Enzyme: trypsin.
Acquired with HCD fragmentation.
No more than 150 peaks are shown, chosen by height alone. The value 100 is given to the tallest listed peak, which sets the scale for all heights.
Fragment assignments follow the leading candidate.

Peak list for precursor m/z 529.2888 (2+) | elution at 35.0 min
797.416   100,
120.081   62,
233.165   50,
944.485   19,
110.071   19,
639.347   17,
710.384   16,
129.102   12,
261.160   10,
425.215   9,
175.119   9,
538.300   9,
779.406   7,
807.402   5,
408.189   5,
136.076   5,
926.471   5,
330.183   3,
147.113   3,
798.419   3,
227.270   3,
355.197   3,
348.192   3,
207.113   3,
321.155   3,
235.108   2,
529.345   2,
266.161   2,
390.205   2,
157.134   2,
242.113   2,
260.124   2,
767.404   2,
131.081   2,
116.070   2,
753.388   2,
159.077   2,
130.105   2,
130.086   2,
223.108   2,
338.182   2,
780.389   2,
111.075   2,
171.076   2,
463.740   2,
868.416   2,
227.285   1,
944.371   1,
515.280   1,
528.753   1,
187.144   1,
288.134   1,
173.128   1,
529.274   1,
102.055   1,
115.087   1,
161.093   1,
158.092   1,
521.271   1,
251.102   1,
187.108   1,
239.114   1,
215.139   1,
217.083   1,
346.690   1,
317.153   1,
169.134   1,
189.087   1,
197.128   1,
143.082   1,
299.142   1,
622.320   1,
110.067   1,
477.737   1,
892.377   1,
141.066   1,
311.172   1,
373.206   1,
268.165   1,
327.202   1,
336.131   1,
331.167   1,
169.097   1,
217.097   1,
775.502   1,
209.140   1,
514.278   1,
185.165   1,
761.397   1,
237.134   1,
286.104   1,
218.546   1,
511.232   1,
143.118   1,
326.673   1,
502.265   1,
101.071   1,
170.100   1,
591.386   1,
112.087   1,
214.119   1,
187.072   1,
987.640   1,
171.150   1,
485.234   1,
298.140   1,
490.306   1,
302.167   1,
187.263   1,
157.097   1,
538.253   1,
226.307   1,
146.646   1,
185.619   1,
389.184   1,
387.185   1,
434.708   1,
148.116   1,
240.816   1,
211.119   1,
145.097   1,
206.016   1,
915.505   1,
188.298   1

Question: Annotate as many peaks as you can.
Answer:
y1 +R	175.119
y2 +Y	338.182
y3 +S	425.215
y4 +L	538.300
y5 +T	639.347
y6 +A	710.384
y7 +S	797.416
y8 +F	944.485
b2 +LF	261.160
b3 +S	348.192
y1-NH3	158.092
y2-NH3	321.155
y3-NH3	408.189
y4-NH3	521.271
y5-NH3	622.320
y5-H2O 2+	311.172
y6-H2O 2+	346.690
y7-H2O	779.406
y7-NH3	780.389
y7-H2O 2+	390.205
y8-H2O	926.471
y8-H2O 2+	463.740
b3-H2O	330.183
b5-H2O	502.265
a2	233.165
int. SA-CO	131.081
int. SA-H2O	141.066
int. SA	159.077
int. TL-CO	187.144
int. TL-H2O	197.128
int. FS-CO	207.113
int. TL	215.139
int. FS-H2O	217.097
int. SY-CO	223.108
int. FS	235.108
int. SAT-H2O	242.113
int. SY	251.102
int. SAT	260.124
int. SATL	373.206
immonium R-NH3	112.087
immonium F	120.081
immonium Y	136.076
y7 13C	798.419

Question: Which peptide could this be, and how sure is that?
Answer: LFSATLSYR
Confidence: almost certain, 99%

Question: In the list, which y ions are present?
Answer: y1, y2, y3, y4, y5, y6, y7 and y8.

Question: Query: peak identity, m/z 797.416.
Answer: At m/z 797.416: y7, corresponding to the last 7 residues (SATLSYR), charge 1+.

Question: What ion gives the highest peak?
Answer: For m/z 797.416, the assignment is y7: the last 7 residues (SATLSYR), charge 1+.

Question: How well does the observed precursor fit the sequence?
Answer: m/z calculated: 529.2875. Resulting error: +2.5 ppm.